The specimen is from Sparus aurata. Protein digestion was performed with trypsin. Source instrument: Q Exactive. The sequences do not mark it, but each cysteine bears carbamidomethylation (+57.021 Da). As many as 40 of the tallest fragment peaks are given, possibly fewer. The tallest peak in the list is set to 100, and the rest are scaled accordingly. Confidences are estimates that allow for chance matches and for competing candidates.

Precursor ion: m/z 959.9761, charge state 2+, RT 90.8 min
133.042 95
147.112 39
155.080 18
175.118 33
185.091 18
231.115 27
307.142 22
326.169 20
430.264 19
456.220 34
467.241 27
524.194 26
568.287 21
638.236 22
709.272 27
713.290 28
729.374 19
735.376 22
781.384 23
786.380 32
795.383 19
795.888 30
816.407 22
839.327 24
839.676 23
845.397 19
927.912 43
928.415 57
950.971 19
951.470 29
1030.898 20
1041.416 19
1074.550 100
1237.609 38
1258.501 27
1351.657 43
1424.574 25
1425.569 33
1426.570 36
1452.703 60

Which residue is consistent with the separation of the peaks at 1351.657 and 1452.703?
The step is 101.046; threonine (T) has residue mass 101.048 and matches it.

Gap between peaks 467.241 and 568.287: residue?
The step is 101.046; threonine (T) has residue mass 101.048 and matches it.

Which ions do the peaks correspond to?
| m/z | ion |
|---|---|
| 175.118 | y1 |
| 735.376 | y6 |
| 1074.550 | y9 |
| 1237.609 | y10 |
| 1351.657 | y11 |
| 1452.703 | y12 |
| 795.383 | y13^2+ |
| 231.115 | b2 |
| 467.241 | b4 |
| 568.287 | b5 |
| 845.397 | b7 |
| 786.380 | y13-H2O^2+ |
| 950.971 | p-H2O^2+ |
| 795.888 | y13^2+ isotope |
| 951.470 | p-H2O^2+ isotope |

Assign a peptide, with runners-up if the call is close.
VMVHTNYPLEGQVFER
Reliability: firm

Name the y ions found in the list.
y1, y6, y9, y10, y11, y12 and y13.

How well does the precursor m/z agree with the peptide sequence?
Theoretical m/z = 959.9776, thus error = -1.6 ppm.

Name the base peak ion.
At m/z 1074.550: y9, corresponding to the last 9 residues (PLEGQVFER), charge 1+.